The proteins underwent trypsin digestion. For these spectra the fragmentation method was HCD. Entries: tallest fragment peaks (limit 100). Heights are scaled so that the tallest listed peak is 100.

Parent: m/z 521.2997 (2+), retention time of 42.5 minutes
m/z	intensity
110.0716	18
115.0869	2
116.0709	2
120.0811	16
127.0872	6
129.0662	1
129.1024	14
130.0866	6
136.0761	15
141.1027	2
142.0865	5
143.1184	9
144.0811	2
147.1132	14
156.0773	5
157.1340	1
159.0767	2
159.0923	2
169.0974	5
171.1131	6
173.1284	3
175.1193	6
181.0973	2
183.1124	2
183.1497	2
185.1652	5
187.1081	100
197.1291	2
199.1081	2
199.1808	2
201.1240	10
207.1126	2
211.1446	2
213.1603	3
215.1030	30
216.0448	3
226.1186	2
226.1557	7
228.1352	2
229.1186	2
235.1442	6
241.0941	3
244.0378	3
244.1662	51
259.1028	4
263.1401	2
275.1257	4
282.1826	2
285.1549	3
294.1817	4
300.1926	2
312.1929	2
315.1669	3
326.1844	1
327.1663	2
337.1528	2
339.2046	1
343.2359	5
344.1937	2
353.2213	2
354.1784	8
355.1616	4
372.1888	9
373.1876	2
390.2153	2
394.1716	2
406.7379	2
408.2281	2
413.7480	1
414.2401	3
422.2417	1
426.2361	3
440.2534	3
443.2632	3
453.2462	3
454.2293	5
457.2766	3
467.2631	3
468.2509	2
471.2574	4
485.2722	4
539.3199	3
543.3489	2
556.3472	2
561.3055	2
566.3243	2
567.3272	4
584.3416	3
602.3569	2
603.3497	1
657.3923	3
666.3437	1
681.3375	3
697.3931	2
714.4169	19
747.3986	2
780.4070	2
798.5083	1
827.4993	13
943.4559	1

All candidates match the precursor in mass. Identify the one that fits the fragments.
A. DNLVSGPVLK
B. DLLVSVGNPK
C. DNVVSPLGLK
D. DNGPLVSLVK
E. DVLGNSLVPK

Which one? E, DVLGNSLVPK. Count of matched b and y ions: 1 for A, 3 for B, 1 for C, 1 for D and 8 for E.

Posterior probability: 99%
Fragment matches: [(129.1024, "y1-H2O"), (130.0866, "y1-NH3"), (143.1184, "internal LG-CO"), (147.1132, "y1"), (171.1131, "internal LG"), (173.1284, "internal SL-CO"), (183.1124, "internal SL-H2O"), (185.1652, "internal VL-CO"), (187.1081, "a2"), (197.1291, "internal VP"), (201.1240, "internal SL"), (213.1603, "internal VL"), (215.1030, "b2"), (226.1557, "y2-H2O"), (241.0941, "internal GNS-H2O"), (244.1662, "y2"), (259.1028, "internal GNS"), (285.1549, "internal LGN"), (300.1926, "a3"), (315.1669, "internal NSL"), (343.2359, "y3"), (372.1888, "internal LGNS"), (543.3489, "y5"), (657.3923, "y6"), (697.3931, "y7-NH3"), (714.4169, "y7"), (827.4993, "y8")]